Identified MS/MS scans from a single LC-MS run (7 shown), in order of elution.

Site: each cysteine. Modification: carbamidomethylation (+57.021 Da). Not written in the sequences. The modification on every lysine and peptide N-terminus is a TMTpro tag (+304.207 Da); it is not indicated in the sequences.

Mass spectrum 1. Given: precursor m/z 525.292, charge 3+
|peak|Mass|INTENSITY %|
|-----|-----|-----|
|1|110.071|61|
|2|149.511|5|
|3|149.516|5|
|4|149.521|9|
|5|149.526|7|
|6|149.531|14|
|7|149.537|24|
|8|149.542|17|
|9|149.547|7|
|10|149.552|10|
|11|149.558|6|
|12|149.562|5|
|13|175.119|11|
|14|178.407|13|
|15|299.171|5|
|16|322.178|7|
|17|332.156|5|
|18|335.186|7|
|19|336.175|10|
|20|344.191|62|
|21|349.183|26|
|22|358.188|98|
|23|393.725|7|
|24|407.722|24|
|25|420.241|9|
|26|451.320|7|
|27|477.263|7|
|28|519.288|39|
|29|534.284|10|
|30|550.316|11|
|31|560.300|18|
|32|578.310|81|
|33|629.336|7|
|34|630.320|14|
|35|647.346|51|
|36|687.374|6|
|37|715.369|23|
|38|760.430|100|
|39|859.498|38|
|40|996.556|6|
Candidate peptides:
1) DGTHVLQGLSSR, 99%
Mods: only the fixed ones | Formula: C60[13C]7H113N19[15N]2O22 | Theoretical neutral mass: 1572.8545 Da | Protein's organism: Homo sapiens | Order taken from the database: G8-L9
Matched peaks:
y(7)	760.43
b(4)++	358.19
b(3)	578.31
immonium H	110.07
y(6)	647.35
y(5)	519.29
y(8)	859.50
y(3)	349.18
b(5)++	407.72
b(4)	715.37
b(3)-H2O	560.30
y(6)-NH3	630.32
a(3)	550.32
y(1)	175.12
b(1)	420.24
y(6)-H2O	629.34
b(2)	477.26
a(4)	687.37
y(9)	996.56
int(LQG)	299.17
y(3)-NH3	332.16

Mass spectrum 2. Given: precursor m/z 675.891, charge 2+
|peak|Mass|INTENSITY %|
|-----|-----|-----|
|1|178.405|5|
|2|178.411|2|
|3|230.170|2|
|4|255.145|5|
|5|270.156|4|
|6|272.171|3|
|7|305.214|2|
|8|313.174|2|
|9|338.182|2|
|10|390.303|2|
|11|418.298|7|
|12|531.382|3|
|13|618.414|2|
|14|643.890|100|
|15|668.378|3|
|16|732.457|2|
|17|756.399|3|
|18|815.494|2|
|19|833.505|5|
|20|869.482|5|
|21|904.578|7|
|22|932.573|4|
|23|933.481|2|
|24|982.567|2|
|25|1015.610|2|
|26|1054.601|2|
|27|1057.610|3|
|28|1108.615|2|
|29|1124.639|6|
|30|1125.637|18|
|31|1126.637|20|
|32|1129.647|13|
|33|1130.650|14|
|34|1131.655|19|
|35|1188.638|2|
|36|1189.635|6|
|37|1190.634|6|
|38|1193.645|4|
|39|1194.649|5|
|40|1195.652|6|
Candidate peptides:
1) LLSNTVM[+15.9949]PR, 90%
Mods: oxidation on M7 | Formula: C52[13C]7H104N14[15N]2O17S | Theoretical neutral mass: 1349.7662 Da | Protein's organism: Homo sapiens | Order taken from the database: P8-R9
Matched peaks:
parent-CH4SO++	643.89
a(6)	904.58
b(1)	418.30
y(8)-CH4SO	869.48
y(2)-NH3	255.15
b(5)	833.51
b(6)	932.57
b(2)	531.38
y(2)	272.17
y(7)-CH4SO	756.40
b(4)	732.46
y(8)	933.48
a(1)	390.30
cleaved tag	305.21
b(7)-CH4SO	1015.61
b(3)	618.41
b(5)-H2O	815.49

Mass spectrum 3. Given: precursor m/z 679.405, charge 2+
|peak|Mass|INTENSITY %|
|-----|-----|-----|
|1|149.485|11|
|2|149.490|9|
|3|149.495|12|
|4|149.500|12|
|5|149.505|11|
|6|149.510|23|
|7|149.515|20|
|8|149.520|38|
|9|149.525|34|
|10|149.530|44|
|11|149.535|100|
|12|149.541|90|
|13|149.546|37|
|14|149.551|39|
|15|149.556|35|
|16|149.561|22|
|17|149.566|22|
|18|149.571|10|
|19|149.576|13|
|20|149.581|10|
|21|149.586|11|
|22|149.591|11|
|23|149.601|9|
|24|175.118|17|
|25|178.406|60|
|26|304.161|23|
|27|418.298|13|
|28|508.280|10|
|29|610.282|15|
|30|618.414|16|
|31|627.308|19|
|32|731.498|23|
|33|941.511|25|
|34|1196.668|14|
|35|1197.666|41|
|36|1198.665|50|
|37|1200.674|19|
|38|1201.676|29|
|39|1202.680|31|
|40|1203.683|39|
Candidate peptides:
1) ISLIPPEER, 90%
Mods: only the fixed ones | Formula: C55[13C]7H105N13[15N]2O18 | Theoretical neutral mass: 1356.7938 Da | Protein's organism: Homo sapiens | Order taken from the database: S2-L3, P5-E7
Matched peaks:
y(2)	304.16
b(4)	731.50
y(5)	627.31
y(1)	175.12
b(3)	618.41
y(5)-NH3	610.28
b(1)	418.30

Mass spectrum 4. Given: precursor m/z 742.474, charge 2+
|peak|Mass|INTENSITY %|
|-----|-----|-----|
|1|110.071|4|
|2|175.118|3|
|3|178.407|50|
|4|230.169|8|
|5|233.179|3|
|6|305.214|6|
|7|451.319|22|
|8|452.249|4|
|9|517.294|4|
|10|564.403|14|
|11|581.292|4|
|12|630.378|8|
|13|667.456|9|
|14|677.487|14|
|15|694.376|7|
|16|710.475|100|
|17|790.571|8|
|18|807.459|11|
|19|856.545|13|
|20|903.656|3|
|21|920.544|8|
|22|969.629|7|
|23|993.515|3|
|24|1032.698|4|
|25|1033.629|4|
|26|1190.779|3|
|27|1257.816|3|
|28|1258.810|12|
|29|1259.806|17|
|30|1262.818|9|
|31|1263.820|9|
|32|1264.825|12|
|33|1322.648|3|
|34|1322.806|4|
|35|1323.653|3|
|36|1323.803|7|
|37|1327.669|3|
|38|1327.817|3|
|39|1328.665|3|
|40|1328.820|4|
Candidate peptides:
1) M[+15.9949]ELIILK, 99%
Mods: oxidation on M1 | Formula: C56[13C]14H124N10[15N]4O17S | Theoretical neutral mass: 1482.9341 Da | Protein's organism: Homo sapiens | Order taken from the database: none
Matched peaks:
parent-CH4SO++	710.48
y(1)	451.32
y(3)	677.49
y(2)	564.40
b(5)-CH4SO	856.55
b(4)	807.46
b(3)-CH4SO	630.38
y(4)	790.57
b(5)	920.54
b(3)	694.38
b(6)-CH4SO	969.63
cleaved tag	305.21
b(2)-CH4SO	517.29
b(2)	581.29
b(6)	1033.63
y(6)	1032.70
b(1)	452.25
y(5)	903.66

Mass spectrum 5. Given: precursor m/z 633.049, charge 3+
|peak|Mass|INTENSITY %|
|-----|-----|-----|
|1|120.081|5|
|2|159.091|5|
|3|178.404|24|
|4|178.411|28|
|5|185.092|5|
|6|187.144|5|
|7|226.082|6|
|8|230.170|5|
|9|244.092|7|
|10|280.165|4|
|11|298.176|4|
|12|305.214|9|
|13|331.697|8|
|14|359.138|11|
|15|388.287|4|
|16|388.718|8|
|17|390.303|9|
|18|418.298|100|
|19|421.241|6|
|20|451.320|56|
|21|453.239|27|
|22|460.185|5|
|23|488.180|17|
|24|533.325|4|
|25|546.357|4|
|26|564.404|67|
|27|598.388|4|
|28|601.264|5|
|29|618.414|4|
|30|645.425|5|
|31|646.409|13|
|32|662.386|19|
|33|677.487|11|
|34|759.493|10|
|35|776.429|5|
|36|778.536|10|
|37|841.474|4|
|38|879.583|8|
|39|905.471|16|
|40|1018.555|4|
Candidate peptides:
1) IPM[+15.9949]NELTTILK, 99%
Mods: oxidation on M3 | Formula: C73[13C]14H151N15[15N]4O24S | Theoretical neutral mass: 1896.1251 Da | Protein's organism: Homo sapiens | Order taken from the database: P2-M3
Matched peaks:
b(1)	418.30
y(2)	564.40
y(1)	451.32
b(3)	662.39
int(PM[+15.9949]NE)	488.18
b(5)	905.47
y(3)	677.49
int(PM[+15.9949]N)	359.14
y(4)	778.54
a(1)	390.30
cleaved tag	305.21
y(5)	879.58
int(NE)	244.09
int(NE-H2O)	226.08
b(4)	776.43
int(PM[+15.9949]NEL)	601.26
b(6)	1018.56
b(3)-CH4SO	598.39
b(5)-CH4SO	841.47

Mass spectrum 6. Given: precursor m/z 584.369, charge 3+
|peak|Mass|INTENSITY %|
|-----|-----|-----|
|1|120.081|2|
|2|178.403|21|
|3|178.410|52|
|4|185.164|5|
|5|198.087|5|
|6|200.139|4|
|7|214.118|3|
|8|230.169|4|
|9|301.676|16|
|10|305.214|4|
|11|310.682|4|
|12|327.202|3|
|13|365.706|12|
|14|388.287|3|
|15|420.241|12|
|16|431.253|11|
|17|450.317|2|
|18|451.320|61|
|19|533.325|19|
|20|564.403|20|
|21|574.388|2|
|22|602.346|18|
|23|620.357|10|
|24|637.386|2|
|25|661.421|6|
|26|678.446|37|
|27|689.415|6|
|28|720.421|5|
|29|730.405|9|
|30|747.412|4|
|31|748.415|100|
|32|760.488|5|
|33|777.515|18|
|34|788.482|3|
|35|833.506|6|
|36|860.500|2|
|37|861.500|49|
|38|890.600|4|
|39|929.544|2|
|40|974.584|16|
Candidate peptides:
1) DLSQILVNIK, 99%
Mods: only the fixed ones | Formula: C67[13C]14H141N15[15N]4O22 | Theoretical neutral mass: 1750.0850 Da | Protein's organism: Homo sapiens | Order taken from the database: none
Matched peaks:
b(4)	748.42
y(1)	451.32
b(5)	861.50
y(3)	678.45
y(2)	564.40
b(2)	533.33
b(3)-H2O	602.35
y(4)	777.52
b(6)	974.58
b(1)	420.24
b(3)	620.36
b(4)-H2O	730.41
a(5)	833.51
y(3)-NH3	661.42
y(4)-NH3	760.49
a(4)	720.42
y(5)	890.60
cleaved tag	305.21
int(VN)	214.12
int(LVN)	327.20

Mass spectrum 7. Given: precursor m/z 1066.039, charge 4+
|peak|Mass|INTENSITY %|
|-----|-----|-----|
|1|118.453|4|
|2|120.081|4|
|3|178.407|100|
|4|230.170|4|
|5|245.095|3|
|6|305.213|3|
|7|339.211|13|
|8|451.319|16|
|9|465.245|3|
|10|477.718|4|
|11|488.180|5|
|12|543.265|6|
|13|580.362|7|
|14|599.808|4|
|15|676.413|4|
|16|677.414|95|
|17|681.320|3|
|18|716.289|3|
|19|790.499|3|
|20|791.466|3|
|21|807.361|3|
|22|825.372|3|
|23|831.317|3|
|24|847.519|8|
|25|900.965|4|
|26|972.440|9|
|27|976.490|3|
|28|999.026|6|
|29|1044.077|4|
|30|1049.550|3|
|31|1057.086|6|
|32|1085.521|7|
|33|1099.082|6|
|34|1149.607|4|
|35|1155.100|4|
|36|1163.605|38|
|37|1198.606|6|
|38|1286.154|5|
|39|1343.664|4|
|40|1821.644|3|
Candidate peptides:
1) CSEGSFLLTTFPRPVTVEPM[+15.9949]DQLDDEEGLPEK, 99%
Mods: oxidation on M20 | Formula: C174[13C]14H296N40[15N]4O63S2 | Theoretical neutral mass: 4260.1103 Da | Protein's organism: Homo sapiens | Order taken from the database: S2-E3, G4-S5, T9-R13, P14-V15, P19-E27
Matched peaks:
y(3)	677.41
b(18)++	1163.61
y(1)	451.32
y(3)++	339.21
b(6)	972.44
y(5)	847.52
y(2)	580.36
b(7)	1085.52
b(8)	1198.61
b(17)++	1099.08
b(15)++	999.03
int(PM[+15.9949]DQ)	488.18
immonium F	120.08
b(13)++	900.97
b(18)-NH3++	1155.10
b(5)	825.37
b(3)	681.32
b(16)++	1049.55
b(1)	465.25
int(PM[+15.9949]DQLD)	716.29
int(PM[+15.9949])	245.10
b(5)-H2O	807.36
y(4)	790.50
cleaved tag	305.21

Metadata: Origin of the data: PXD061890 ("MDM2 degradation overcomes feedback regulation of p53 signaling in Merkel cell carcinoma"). Organism of origin: Homo sapiens. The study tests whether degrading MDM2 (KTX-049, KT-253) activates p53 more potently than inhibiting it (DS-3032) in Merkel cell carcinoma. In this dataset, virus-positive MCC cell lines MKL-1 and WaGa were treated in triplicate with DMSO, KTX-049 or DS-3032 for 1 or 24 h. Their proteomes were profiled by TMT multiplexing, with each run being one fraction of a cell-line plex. Cleavage enzyme: trypsin. Fragment spectra were generated by HCD and measured on Orbitrap Fusion Lumos.